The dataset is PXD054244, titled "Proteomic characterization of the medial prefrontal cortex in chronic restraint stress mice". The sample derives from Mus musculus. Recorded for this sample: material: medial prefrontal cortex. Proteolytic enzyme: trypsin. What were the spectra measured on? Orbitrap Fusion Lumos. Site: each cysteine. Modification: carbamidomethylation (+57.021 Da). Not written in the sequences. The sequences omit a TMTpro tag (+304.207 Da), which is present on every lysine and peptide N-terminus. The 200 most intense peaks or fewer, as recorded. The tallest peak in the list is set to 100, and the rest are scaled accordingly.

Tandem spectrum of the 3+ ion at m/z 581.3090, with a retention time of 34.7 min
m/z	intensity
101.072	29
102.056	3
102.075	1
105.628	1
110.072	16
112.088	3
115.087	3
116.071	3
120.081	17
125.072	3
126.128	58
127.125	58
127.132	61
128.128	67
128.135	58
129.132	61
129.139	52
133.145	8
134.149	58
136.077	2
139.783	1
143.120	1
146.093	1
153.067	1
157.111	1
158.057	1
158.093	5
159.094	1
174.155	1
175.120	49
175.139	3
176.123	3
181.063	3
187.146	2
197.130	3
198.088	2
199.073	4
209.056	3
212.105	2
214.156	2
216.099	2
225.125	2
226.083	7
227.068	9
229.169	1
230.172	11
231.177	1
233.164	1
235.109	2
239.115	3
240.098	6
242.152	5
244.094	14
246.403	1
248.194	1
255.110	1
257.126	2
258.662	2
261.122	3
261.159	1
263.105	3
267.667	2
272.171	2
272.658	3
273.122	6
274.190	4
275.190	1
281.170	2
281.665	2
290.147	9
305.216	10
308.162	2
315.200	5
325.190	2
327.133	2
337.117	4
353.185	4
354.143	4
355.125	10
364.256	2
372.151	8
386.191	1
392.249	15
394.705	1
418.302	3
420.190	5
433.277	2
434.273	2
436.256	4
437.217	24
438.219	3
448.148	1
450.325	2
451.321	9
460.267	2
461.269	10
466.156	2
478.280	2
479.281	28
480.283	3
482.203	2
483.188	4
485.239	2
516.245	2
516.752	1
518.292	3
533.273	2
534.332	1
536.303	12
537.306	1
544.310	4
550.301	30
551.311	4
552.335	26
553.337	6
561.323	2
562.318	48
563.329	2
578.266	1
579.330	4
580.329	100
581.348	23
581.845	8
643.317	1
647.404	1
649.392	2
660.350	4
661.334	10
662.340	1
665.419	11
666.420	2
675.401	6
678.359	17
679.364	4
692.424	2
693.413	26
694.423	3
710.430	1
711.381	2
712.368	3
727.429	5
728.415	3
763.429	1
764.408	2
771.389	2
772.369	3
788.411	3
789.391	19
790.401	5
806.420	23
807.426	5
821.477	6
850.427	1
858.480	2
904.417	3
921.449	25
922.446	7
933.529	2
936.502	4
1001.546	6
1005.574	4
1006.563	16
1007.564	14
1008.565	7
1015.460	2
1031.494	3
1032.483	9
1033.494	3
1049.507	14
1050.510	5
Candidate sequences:
1. SSTIQDQQLFDR (0.99)
Chemical formula: C68[13C]7H121N19[15N]2O26
Calculated monoisotopic mass: 1740.8967 Da
Cleavages seen: 10 of 11
Neutral mass: 1740.905 Da
Peak assignments: reporter ion 128.128; reporter ion 129.132; reporter ion 127.132; reporter ion 134.149; reporter ion 127.125; reporter ion 126.128; reporter ion 128.135; reporter ion 129.139; y1 175.120; b3-H2O 562.318; y4 550.301; Q immonium 101.072; b2 479.281; b4 693.413; a3 552.335; y7 921.449; y3 437.217; y6 806.420; y6-NH3 789.391; y5 678.359; F immonium 120.081; b1 392.249; int QD 244.094; y8 1049.507; a4 665.419; whole tag 305.216; b2-H2O 461.269; y5-NH3 661.334; y8-NH3 1032.483; y2 290.147; reporter ion 133.145; int QDQ 372.151; y7 iso1 922.446; b4-H2O 675.401; y2-NH3 273.122; b5 821.477; a3 iso1 553.337; int IQ 242.152; y1-NH3 158.093; y3-NH3 420.190; y6 iso1 807.426; y8 iso1 1050.510; y6-NH3 iso1 790.401; b6 936.502; y5 iso1 679.364; y5-H2O 660.350; y8-H2O 1031.494; R-NH3 immonium 112.088; int FD 263.105; y8-NH3 iso1 1033.494; y6-H2O 788.411; y3 iso1 438.219; b2 iso1 480.283; y7-NH3 904.417; y1 iso1 176.123; y4-NH3 533.273; int FD-CO 235.109; int IQ-CO 214.156; int QD-CO 216.099; a1 364.256; int IQDQ 485.239; a4 iso1 666.420; int QQ 257.126; y1-H2O 157.111; y6-H2O++ 394.705; Q immonium iso1 102.075; y5-NH3 iso1 662.340; int LF-CO 233.164; int LF 261.159